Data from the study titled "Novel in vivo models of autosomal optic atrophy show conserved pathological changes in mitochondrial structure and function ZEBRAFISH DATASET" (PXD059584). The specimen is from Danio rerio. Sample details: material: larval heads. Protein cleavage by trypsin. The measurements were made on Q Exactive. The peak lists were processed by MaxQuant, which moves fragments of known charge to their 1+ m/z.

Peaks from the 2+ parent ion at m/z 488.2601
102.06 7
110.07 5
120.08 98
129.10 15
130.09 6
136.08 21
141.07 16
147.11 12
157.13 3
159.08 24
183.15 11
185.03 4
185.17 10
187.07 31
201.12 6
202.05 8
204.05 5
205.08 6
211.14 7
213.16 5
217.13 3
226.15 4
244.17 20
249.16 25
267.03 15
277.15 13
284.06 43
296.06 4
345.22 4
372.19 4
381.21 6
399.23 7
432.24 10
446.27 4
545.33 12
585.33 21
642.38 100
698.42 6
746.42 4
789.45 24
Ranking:
1. GEFPLSTPK (confident)
Mods: none
Matched intensity: 63%
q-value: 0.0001
Stretches of unproven order: G1-E2
Peak labels: 102.06 -> immonium E, 120.08 -> immonium F, 129.10 -> y1-H2O, 130.09 -> y1-NH3, 147.11 -> y1, 159.08 -> a2, 183.15 -> int(PL-CO), 187.07 -> b2, 201.12 -> int(LS), 211.14 -> int(PL), 226.15 -> y2-H2O, 244.17 -> y2, 345.22 -> y3, 399.23 -> int(PLST), 432.24 -> y4, 545.33 -> y5, 642.38 -> y6, 789.45 -> y7